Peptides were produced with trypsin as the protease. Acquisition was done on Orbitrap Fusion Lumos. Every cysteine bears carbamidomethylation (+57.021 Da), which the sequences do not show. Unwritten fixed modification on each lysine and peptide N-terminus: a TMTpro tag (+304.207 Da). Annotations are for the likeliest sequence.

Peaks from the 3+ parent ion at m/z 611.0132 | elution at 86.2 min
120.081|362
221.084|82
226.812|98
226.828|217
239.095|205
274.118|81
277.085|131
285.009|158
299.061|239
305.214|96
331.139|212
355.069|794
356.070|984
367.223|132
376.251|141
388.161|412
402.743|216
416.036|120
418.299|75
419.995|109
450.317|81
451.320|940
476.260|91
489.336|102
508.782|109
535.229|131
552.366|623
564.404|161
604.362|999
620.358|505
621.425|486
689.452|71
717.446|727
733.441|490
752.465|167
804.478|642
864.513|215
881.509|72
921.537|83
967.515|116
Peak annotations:
y1 +K 451.320
y2 +T 552.366
y7 967.515
b1 +A 376.251
b2 +I 489.336
b3 +D 604.362
b4 +L 717.446
b5 +F 864.513
b6 +G 921.537
a4 689.452
F immonium 120.081
whole tag 305.214
Ranking: {"AIDLFGGN[Ammonia-loss]GFTK": "70%", "other": "30%"}
Neutral mass: 1830.018 Da